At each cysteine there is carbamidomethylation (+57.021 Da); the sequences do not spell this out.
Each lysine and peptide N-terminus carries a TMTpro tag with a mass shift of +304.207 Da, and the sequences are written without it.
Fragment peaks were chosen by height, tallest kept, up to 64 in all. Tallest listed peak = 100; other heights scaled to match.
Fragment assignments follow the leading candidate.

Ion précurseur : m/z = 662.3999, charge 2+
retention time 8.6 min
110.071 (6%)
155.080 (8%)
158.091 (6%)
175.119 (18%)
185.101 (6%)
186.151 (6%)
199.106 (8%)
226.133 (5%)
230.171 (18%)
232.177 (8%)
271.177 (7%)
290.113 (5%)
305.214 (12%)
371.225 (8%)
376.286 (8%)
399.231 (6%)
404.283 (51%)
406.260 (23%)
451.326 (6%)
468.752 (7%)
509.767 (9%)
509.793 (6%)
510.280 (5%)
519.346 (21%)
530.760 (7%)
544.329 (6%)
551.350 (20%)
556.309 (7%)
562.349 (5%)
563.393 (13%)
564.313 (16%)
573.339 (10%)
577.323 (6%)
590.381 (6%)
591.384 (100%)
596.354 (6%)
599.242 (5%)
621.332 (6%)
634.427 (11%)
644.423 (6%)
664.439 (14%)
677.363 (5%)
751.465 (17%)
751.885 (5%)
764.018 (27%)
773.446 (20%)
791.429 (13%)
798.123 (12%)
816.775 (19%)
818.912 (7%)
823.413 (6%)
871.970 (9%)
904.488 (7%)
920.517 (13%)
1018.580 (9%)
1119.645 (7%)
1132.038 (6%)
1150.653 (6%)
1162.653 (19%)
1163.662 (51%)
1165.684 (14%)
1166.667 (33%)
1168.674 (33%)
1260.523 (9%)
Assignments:
ion	m/z
y1	175.119
y5	573.339
y7	773.446
y8	920.517
b1	404.283
b2	551.350
b3	664.439
b4	751.465
y1-NH3	158.091
y2-NH3	271.177
y5-NH3	556.309
b7-H2O	1018.580
a1	376.286
intact tag	305.214
Hits:
1. VFLSPTSLR 0.99
Chemical formula: C55[13C]7H103N13[15N]2O16
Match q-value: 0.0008
Observed mass: 1322.785 Da
Residues whose order the peaks leave open: P5-L8

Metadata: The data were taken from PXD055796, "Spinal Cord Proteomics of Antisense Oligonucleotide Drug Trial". The origin of the sample is Homo sapiens. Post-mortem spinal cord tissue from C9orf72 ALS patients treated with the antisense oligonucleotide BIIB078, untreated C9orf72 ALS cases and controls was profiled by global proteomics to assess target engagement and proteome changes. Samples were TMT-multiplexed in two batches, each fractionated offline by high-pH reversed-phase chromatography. Recorded for this sample: run type: fraction series; material: spinal cord tissue; extract: high-pH reversed-phase peptide fraction; fraction: 28. Digest: trypsin. Instrument used: Orbitrap Astral. Fragmentation used: HCD.